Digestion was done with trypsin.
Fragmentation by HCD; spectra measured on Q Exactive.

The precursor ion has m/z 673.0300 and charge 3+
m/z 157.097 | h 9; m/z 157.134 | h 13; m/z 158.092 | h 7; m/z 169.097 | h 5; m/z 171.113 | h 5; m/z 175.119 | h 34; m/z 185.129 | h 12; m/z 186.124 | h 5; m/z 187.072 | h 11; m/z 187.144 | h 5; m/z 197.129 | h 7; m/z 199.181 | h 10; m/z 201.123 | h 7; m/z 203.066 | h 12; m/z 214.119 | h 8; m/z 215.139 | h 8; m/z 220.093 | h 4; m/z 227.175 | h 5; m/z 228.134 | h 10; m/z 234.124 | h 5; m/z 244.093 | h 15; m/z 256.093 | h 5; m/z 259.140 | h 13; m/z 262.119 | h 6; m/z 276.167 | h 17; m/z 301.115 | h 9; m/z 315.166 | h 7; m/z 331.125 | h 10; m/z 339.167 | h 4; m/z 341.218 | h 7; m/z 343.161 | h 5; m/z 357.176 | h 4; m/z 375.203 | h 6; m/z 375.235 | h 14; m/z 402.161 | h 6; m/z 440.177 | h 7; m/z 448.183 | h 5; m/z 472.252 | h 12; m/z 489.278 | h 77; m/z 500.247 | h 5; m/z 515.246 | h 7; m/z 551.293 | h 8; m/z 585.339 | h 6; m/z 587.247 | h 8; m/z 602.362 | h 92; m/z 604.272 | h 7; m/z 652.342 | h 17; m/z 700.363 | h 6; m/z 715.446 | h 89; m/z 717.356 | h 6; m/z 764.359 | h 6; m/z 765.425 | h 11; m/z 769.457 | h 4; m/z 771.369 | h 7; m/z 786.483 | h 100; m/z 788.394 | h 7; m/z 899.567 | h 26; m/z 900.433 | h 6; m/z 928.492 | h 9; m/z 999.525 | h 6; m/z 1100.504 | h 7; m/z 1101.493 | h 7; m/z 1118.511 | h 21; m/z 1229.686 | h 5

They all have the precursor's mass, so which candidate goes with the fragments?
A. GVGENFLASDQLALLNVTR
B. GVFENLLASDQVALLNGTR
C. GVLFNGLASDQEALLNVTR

Result: A, GVGENFLASDQLALLNVTR. Matching b and y ions: 16 for A, 3 for B and 8 for C.

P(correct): 0.99
Matched peaks: 157.097 (b2); 157.134 (int. LA-CO); 158.092 (y1-NH3); 175.119 (y1); 185.129 (int. LA); 186.124 (a3); 187.072 (int. GE); 199.181 (int. LL-CO); 201.123 (int. VT); 203.066 (int. SD); 214.119 (b3); 227.175 (int. LL); 228.134 (int. LN); 234.124 (int. NF-CO); 244.093 (int. EN); 259.140 (y2-NH3); 262.119 (int. NF); 276.167 (y2); 301.115 (int. GEN); 315.166 (a4); 331.125 (int. SDQ); 341.218 (int. LLN); 343.161 (b4); 357.176 (int. DQL); 375.203 (int. NFL); 375.235 (y3); 402.161 (int. ASDQ); 440.177 (b5-NH3); 448.183 (int. GENF); 472.252 (y4-NH3); 489.278 (y4); 585.339 (y5-NH3); 587.247 (b6-NH3); 602.362 (y5); 604.272 (b6); 715.446 (y6); 717.356 (b7); 769.457 (y7-NH3); 771.369 (b8-NH3); 786.483 (y7); 788.394 (b8); 899.567 (y8); 1100.504 (b11-H2O); 1101.493 (b11-NH3); 1118.511 (b11); 1229.686 (y11)